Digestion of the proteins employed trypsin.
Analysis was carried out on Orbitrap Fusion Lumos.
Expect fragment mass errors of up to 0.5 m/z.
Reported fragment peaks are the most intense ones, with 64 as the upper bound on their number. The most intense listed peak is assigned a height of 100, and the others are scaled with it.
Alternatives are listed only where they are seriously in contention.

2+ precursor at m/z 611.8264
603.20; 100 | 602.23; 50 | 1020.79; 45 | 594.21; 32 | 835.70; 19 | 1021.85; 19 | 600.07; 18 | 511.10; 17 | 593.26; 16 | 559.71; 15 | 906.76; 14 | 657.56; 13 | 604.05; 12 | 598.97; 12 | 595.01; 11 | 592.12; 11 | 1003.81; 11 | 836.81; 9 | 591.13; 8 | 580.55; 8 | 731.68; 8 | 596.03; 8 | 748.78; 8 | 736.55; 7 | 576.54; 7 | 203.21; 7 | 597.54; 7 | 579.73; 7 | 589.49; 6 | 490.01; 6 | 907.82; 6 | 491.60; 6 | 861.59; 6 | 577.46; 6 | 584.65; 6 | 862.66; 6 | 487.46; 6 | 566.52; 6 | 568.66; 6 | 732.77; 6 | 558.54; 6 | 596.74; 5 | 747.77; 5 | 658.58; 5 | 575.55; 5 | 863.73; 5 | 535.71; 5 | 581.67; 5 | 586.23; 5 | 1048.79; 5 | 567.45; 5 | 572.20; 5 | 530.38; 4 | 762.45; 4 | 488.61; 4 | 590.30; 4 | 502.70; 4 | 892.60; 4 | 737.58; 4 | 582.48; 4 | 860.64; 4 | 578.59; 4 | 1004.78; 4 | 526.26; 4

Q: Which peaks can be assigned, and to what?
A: 203.21 [y2], 487.46 [y5], 511.10 [b9^2], 559.71 [b10^2], 603.20 [parent-H2O^2], 736.55 [b6], 835.70 [b7], 836.81 [b7+i], 906.76 [b8], 907.82 [b8+i], 1003.81 [b9-NH3], 1004.78 [b9-NH3+i], 1020.79 [b9], 1021.85 [b9+i]

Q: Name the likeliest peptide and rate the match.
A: KVEEHLVANPS
Match confidence: 0.99
Other possibilities: n/a